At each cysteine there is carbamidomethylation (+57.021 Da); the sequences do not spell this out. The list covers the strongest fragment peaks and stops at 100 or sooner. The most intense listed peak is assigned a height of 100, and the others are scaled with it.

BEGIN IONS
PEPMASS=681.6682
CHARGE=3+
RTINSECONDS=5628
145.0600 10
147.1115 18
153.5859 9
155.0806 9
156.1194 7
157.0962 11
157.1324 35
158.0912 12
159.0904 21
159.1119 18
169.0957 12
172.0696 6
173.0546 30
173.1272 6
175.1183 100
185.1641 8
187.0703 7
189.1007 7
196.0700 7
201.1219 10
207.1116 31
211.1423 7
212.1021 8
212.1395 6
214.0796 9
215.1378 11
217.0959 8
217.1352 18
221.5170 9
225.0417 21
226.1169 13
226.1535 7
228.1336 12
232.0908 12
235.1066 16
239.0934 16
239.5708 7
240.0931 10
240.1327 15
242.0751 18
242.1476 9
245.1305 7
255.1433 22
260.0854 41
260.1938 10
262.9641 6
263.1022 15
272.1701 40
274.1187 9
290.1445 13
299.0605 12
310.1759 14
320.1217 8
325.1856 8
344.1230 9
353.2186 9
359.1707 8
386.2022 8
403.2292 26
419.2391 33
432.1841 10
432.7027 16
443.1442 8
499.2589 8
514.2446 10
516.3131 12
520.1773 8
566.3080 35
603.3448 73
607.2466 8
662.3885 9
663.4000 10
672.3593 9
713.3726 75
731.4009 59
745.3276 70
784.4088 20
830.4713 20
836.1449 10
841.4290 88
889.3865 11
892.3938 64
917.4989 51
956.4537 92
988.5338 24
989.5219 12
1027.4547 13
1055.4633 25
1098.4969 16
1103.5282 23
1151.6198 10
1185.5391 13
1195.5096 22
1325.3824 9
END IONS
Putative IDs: {"MDRVGADFYASVQSIIDR": "99%"}
Modified residues: none
Calculated mass: 2041.9891 Da
Share of listed intensity explained: 32%
Cleavages seen: 11 of 17
From protein: Elongation factor G (fusA, A0A0K2G9I2)
Protein positions: 137-154
Protein's organism: Nitrospira moscoviensis
Observed mass: 2041.983 Da
Order taken from the database: M1-D7
Ion assignments: 175.1183: y1 | 603.3448: y5 | 745.3276: b7 | 892.3938: b8 | 731.4009: y6 | 917.4989: y8 | 403.2292: y3 | 1055.4633: b9 | 988.5338: y9 | 1195.5096: b11-H2O | 830.4713: y7 | 290.1445: y2 | 516.3131: y4 | 158.0912: y1-NH3 | 228.1336: internal VGA | 386.2022: y3-NH3
Likely interfering peptide: DGSFDGAFFFPR [z=2] - 173.0546: b2 | 260.0854: b3 | 272.1701: y2 | 419.2391: y3 | 566.3080: y4 | 713.3726: y5 | 784.4088: y6 | 841.4290: y7 | 956.4537: y8 | 1103.5282: y9

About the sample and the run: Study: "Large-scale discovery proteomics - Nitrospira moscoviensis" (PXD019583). Species of origin: Nitrospira moscoviensis. The sample: run type: fraction series; strain: M-1; genome: NZ_CP011801.1; material: cells; medium: NOB mineral salts medium with nitrite; setting: membrane bioreactor, steady state; extract: soluble protein fraction, high pH reversed-phase fractionated; fraction: high pH fraction 6. enzyme=trypsin. The data come from Q Exactive.